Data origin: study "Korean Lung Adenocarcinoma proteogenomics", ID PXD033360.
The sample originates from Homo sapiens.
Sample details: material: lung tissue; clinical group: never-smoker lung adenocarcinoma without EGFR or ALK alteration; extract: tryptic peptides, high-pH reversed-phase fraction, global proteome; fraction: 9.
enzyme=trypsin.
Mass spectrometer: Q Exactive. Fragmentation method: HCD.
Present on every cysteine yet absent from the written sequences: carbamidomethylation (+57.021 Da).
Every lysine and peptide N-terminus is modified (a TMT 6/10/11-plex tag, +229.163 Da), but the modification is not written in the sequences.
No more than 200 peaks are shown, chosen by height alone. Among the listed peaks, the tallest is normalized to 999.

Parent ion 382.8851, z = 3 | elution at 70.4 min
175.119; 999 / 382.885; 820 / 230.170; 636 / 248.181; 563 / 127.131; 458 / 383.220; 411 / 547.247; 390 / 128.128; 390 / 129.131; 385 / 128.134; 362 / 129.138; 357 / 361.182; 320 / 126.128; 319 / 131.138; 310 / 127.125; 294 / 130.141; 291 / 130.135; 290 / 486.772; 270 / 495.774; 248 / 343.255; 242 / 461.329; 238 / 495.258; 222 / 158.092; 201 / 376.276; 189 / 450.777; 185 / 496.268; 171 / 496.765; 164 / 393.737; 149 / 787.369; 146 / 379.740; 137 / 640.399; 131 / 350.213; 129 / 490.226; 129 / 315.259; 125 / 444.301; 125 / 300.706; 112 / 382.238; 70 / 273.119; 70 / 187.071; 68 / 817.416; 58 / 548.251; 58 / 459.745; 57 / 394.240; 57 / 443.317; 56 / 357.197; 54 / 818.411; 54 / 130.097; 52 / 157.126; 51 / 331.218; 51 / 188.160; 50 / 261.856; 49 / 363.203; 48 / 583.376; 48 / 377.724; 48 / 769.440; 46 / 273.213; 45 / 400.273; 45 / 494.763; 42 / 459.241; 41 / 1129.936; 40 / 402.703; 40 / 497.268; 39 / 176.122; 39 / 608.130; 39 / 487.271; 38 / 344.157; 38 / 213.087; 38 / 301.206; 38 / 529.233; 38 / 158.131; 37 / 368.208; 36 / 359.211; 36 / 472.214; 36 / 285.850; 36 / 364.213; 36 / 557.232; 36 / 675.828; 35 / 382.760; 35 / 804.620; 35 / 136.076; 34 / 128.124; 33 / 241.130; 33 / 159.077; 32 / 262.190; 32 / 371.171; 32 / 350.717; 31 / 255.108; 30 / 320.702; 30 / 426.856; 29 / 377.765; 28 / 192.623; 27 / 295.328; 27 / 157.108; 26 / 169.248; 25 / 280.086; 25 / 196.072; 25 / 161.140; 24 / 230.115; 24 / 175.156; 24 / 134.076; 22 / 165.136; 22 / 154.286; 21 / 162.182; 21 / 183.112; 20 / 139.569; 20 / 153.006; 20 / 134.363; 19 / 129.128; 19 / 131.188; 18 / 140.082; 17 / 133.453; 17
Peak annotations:
mz,ion
175.119,y1 +R
361.182,y3 +AD
490.226,y4 +E
547.247,y5 +G
402.703,y7^2+ +TR
343.255,b1 +L
444.301,b2 +T
300.706,b3^2+ +R
393.737,b5^2+ +GE
486.772,b7^2+ +AD
157.108,y1-H2O
158.092,y1-NH3
273.119,y2-NH3
344.157,y3-NH3
472.214,y4-H2O
529.233,y5-H2O
787.369,y7-NH3
583.376,b3-NH3
640.399,b4-NH3
320.702,b4-NH3^2+
769.440,b5-NH3
315.259,a1
382.885,parent^3+
159.077,int. GE-CO
187.071,int. GE
230.170,whole tag
126.128,reporter ion
127.125,reporter ion
127.131,reporter ion
128.124,reporter ion
128.128,reporter ion
128.134,reporter ion
129.128,reporter ion
129.131,reporter ion
129.138,reporter ion
130.135,reporter ion
130.141,reporter ion
131.138,reporter ion
176.122,y1 isotope
301.206,b3^2+ isotope
383.220,parent^3+ isotope
394.240,b5^2+ isotope
487.271,b7^2+ isotope
548.251,y5 isotope
Assignment: LTRGEADR - very high
Formula: C44[13C]4H84N15[15N]O16 | Intensity explained: 69% | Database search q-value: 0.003 | Source protein: Small ribosomal subunit protein eS10 (RPS10, P46783) | Position in protein: 117-124 | Observed mass: 1145.633 Da